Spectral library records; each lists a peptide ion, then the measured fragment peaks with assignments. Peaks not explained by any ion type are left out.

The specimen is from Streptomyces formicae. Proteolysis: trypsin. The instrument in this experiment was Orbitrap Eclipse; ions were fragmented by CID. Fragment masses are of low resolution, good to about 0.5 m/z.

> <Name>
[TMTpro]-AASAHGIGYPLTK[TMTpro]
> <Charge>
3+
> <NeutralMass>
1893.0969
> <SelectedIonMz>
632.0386
371.69[703] b5^2; 381.72[877] y4^2; 400.17[2334] b6^2; 451.32[2234] y1; 452.22[497] y1 13C; 456.81[2905] b7^2; 485.23[4719] b8^2; 492.24[888] y6^2; 552.31[1493] y2; 566.77[9999] b9^2
576.76[379] y8^2; 605.41[755] b4; 615.36[379] b10^2; 647.40[708] y3-18; 665.52[442] y3; 671.85[819] b11^2 or y10-18^2; 722.34[943] b12^2; 742.37[887] b5; 762.53[9745] y4; 763.44[2250] y4 13C
925.48[745] y5; 982.52[1626] y6; 983.45[849] y6 13C; 1132.52[623] b9
Probability correct: 99%

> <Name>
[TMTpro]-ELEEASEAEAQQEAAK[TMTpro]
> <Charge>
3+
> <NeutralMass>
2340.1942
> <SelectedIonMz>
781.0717
451.32[9999] y1; 452.36[2364] y1 13C; 522.40[7099] y2; 523.39[1979] y2 13C; 575.50[947] y3-18; 582.77[1263] b8^2; 593.41[4909] y3; 594.37[1982] y3 13C; 646.81[1545] b9^2; 722.46[3215] y4
723.61[1467] y4 13C; 746.31[1653] b11^2; 810.41[1033] b12^2; 850.41[1007] y5; 874.89[4541] b13^2; 910.40[3120] b14^2; 945.96[3877] b15^2; 1092.57[1322] b7; 1163.55[1327] b8; 1164.58[938] b8 13C
1292.62[1583] b9; 1363.72[2060] b10; 1364.67[1443] b10 13C; 1491.70[1499] b11; 1492.68[1568] b11 13C
Probability correct: 99%

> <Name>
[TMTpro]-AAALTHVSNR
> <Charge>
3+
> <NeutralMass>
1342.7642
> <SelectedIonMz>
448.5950
175.09[833] y1; 306.59[4055] y5^2; 357.10[2697] y6^2; 366.72[1500] b5^2; 376.20[6596] y3 or b1; 419.34[1334] a2; 426.27[2785] b6-18^2; 435.24[7074] b6^2; 442.67[9999] precursor-18^3; 475.23[6987] y4
476.26[1062] y4 13C; 484.78[2629] y9^2 or b7^2; 518.33[3774] b3; 528.30[503] b8^2; 585.32[587] b9^2; 612.26[4018] y5; 613.22[690] y5 13C; 631.45[3938] b4; 632.29[410] b4 13C; 713.34[1429] y6
714.43[1675] b5-18; 732.50[3740] b5; 733.36[1238] b5 13C
Probability correct: 99%

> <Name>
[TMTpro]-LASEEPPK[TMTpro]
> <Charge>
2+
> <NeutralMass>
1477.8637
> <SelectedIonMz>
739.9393
390.24[409] a1; 418.29[1880] b1; 451.33[1511] y1; 489.32[1628] b2; 548.39[931] y2 or a3; 576.39[709] b3; 645.47[9999] y3; 646.46[881] y3 13C; 687.49[1008] b4-18; 705.30[2873] b4
730.89[2459] precursor-18^2; 756.38[851] y4-18; 806.45[720] a5; 834.46[9936] b5; 835.49[1086] b5 13C; 931.53[599] b6; 990.54[1964] y6; 991.53[226] y6 13C; 1028.50[532] b7; 1061.59[2445] y7
1062.53[477] y7 13C
Probability correct: 99%

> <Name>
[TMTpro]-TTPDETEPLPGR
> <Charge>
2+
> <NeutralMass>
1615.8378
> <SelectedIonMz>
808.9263
406.22[2174] b1; 507.36[1294] b2; 539.32[7442] y5; 719.39[7925] b4; 799.88[6787] precursor-18^2; 848.46[1865] b5; 880.41[992] y8-18; 898.49[7957] y8; 1060.56[1042] b7-18; 1078.48[9999] b7
1110.56[4634] y10; 1211.58[3896] y11; 1288.74[2304] b9; 1385.63[1457] b10
Probability correct: 99%